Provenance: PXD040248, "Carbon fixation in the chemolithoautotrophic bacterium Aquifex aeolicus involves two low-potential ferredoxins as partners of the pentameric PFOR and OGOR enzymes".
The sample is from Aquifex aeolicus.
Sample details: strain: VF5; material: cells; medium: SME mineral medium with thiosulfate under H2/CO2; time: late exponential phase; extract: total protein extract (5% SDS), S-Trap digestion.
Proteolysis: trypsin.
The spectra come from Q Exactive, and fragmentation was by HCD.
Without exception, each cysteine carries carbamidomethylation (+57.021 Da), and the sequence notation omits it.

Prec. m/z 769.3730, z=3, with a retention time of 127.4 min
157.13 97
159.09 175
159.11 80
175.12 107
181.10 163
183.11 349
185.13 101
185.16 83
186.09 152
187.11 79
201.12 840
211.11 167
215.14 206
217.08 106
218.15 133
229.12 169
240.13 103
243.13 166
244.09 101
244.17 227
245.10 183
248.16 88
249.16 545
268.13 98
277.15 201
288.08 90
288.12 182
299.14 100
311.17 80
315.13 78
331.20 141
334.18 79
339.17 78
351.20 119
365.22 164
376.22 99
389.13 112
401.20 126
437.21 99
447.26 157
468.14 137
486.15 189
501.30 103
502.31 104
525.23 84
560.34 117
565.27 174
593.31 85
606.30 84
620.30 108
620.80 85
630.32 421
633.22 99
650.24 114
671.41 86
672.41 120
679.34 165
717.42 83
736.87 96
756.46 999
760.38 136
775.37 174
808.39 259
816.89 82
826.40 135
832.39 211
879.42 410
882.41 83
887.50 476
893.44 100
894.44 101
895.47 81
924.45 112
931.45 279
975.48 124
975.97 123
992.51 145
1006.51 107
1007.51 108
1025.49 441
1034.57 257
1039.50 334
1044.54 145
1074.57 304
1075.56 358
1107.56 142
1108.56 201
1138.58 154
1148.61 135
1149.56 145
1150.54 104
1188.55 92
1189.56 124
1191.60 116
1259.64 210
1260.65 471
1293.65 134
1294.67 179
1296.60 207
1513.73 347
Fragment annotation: 218.15 y2, 365.22 y3, 183.11 y3++, 679.34 y6, 808.39 y7, 879.42 y8, 992.51 y9, 1513.73 y14, 975.48 y18++, 1039.50 y20++, 229.12 b2, 816.89 y15-H2O++, 211.11 b2-H2O, 268.13 b3-H2O, 339.17 b4-H2O, 525.23 b6-H2O, 775.37 b8-H2O, 1296.60 b13-H2O, 201.12 a2, 244.09 int GAD, 315.13 int AEN, 437.21 int DAIH
Proposed peptides:
* EVGADAIHPGYGFLAENAEFAK: fairly confident
Modifications: none; Formula: C105H152N26O33; Theoretical neutral mass: 2305.1015 Da; Precursor mass error: -1.9 ppm; Share of listed intensity explained: 26%; Cleavages seen: 9 of 21; Protein match: Pyruvate carboxylase n-terminal domain (pycB, O67483); Residues: 71-92; Species: Aquifex aeolicus; Neutral mass: 2305.097 Da